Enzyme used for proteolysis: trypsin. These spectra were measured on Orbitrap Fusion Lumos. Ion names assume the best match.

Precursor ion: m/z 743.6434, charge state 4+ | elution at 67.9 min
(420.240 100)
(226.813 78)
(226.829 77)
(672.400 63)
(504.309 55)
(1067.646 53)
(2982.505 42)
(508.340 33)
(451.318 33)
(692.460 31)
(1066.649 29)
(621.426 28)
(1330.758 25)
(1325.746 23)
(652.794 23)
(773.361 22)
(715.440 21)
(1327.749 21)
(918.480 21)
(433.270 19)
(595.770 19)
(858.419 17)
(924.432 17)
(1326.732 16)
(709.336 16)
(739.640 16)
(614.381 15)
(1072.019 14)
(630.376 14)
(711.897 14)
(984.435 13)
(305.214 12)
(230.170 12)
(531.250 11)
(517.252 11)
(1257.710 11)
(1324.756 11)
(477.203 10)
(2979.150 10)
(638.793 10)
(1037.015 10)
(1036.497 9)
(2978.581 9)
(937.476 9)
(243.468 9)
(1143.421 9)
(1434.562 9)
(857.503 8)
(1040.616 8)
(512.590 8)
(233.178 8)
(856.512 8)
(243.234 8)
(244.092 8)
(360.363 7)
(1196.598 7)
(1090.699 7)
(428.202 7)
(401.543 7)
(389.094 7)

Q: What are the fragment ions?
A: 305.214 tag ion; 420.240 b(1); 451.318 y(1); 508.340 y(2); 517.252 b(2)-NH3; 531.250 b(6)++; 595.770 b(7)++; 621.426 y(3); 652.794 b(8)++; 692.460 y(4); 709.336 b(9)++; 773.361 b(10)++; 858.419 b(12)++; 924.432 b(5); 1036.497 b(15)++; 1072.019 b(16)++

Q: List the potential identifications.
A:
  [+304.2071]-N[+0.9840]NEFNHENLQLGINEAHALGK[+304.2071] (prob. 90%)

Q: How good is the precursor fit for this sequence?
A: Expected m/z 743.6434; deviation 0.0 ppm.

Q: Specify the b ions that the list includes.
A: b1, b5, b6, b7, b8, b9, b10, b12, b15 and b16.

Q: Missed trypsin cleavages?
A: Missed sites: 0.